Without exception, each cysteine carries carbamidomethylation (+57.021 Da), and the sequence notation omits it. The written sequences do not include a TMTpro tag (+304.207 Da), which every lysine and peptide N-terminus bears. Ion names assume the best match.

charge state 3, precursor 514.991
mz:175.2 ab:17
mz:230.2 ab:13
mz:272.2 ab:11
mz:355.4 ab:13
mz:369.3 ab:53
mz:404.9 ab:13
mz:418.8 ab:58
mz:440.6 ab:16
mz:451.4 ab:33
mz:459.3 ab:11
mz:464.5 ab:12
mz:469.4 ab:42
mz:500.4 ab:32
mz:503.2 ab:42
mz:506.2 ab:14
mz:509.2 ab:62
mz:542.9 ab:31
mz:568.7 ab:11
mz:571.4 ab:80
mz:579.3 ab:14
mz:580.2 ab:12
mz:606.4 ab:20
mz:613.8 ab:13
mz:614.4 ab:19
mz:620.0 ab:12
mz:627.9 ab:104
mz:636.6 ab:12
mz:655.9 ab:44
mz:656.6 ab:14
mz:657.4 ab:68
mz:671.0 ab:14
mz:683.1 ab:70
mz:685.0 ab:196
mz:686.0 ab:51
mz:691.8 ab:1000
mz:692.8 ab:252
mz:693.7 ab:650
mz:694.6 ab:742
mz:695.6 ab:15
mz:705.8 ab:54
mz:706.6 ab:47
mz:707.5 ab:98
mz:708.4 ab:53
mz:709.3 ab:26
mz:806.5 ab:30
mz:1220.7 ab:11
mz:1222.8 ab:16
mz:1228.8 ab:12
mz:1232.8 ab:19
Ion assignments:
m/z 459.3: y4
m/z 707.5: y6
m/z 806.5: y7
m/z 369.3: b1 2+
m/z 418.8: b2 2+
m/z 469.4: b3 2+
m/z 542.9: b4 2+
m/z 571.4: b5 2+
m/z 627.9: b6 2+
m/z 685.0: b7 2+
m/z 509.2: precursor-H2O 3+
m/z 708.4: y6 13C
Peptide matches: {"KVTFGLNR": "near certain"}
Modifications: only the fixed ones | Matched intensity: 19% | Bonds covered: 7 of 7 | Taxon: Homo sapiens | Residues whose order the peaks leave open: none

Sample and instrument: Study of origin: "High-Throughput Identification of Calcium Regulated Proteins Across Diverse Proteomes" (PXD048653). Taxonomy: Homo sapiens. Sample conditions: strain: HEK293T; material: cell lysate, soluble fraction after heating; treatment: thermal gradient 42-62 °C (PISA); fraction: 3. Cleaved with trypsin. Run on Orbitrap Eclipse, fragmented with CID. Fragments were measured at unit resolution, so match them within 0.5 m/z.